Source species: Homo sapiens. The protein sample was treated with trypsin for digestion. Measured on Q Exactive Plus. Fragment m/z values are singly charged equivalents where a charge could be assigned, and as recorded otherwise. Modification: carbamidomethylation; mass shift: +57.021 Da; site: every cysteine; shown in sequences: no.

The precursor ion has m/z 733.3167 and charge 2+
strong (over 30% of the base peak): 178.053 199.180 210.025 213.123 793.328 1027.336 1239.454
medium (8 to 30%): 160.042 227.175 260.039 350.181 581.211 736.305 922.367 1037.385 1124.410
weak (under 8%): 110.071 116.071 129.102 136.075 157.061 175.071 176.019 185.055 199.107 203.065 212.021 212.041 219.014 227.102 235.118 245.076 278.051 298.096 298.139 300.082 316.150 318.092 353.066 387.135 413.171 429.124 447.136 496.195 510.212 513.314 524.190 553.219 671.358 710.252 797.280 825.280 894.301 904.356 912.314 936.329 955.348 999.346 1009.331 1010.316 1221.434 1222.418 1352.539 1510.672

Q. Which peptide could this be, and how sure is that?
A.
* IIDSDEGPECHPP (secure)

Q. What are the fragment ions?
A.
- y1 +P, 116.071
- y2 +P, 213.123
- y3 +H, 350.181
- y4 +C, 510.212
- y6 +PE, 736.305
- y7 +G, 793.328
- y8 +E, 922.367
- y11 +DSD, 1239.454
- y12 +I, 1352.539
- b2 +II, 227.175
- y8-H2O, 904.356
- y11-H2O, 1221.434
- a2, 199.180
- internal-DS-CO, 175.071
- internal-DS-H2O, 185.055
- internal-PE-CO, 199.107
- internal-DS, 203.065
- internal-PE, 227.102
- internal-HP, 235.118
- internal-DE, 245.076
- internal-CH, 298.096
- internal-IDS-H2O, 298.139
- internal-DSD-H2O, 300.082
- internal-IDS, 316.150
- internal-DSD, 318.092
- internal-PEC, 387.135
- internal-DSDE, 447.136
- internal-PECH, 524.190
- immonium H, 110.071

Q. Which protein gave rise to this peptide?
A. Desmocollin-1 (DSC1, Q08554), residues 462 to 474.

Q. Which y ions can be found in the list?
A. y1, y2, y3, y4, y6, y7, y8, y11 and y12.